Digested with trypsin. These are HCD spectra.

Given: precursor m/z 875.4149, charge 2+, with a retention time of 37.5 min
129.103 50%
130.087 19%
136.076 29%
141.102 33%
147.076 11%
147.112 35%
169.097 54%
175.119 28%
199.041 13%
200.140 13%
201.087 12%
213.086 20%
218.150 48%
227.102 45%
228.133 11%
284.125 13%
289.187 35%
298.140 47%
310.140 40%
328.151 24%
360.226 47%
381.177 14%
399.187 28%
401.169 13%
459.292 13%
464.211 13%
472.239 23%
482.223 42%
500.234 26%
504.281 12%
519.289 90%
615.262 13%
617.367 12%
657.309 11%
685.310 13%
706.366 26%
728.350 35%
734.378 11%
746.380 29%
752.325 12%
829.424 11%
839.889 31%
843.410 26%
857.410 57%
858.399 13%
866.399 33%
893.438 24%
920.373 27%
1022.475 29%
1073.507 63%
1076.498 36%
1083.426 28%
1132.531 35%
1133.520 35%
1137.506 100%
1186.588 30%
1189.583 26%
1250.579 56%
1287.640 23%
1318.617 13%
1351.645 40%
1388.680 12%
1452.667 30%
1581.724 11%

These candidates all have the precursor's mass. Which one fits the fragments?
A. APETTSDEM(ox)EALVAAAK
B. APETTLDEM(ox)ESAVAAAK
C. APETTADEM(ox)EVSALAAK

B. The b and y ions that match come to 14 for A, 18 for B and 12 for C.

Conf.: very strong
Peak annotations:
| m/z | ion |
|---|---|
| 147.112 | y1+ |
| 218.150 | y2+ |
| 289.187 | y3+ |
| 360.226 | y4+ |
| 459.292 | y5+ |
| 617.367 | y7+ |
| 893.438 | y9+ |
| 1022.475 | y10+ |
| 1137.506 | y11+ |
| 1250.579 | y12+ |
| 1351.645 | y13+ |
| 1581.724 | y15+ |
| 839.889 | y16++ |
| 169.097 | b2+ |
| 298.140 | b3+ |
| 399.187 | b4+ |
| 500.234 | b5+ |
| 728.350 | b7+ |
| 129.103 | y1-H2O+ |
| 130.087 | y1-NH3+ |
| 200.140 | y2-H2O+ |
| 1073.507 | y11-CH4SO+ |
| 1186.588 | y12-CH4SO+ |
| 1287.640 | y13-CH4SO+ |
| 1388.680 | y14-CH4SO+ |
| 381.177 | b4-H2O+ |
| 482.223 | b5-H2O+ |
| 141.102 | a2+ |
| 472.239 | a5+ |
| 843.410 | parent-CH4SO++ |
| 866.399 | parent-H2O++ |
| 227.102 | int PE |
| 310.140 | int PET-H2O |
| 328.151 | int PET |
| 657.309 | int PETTLD |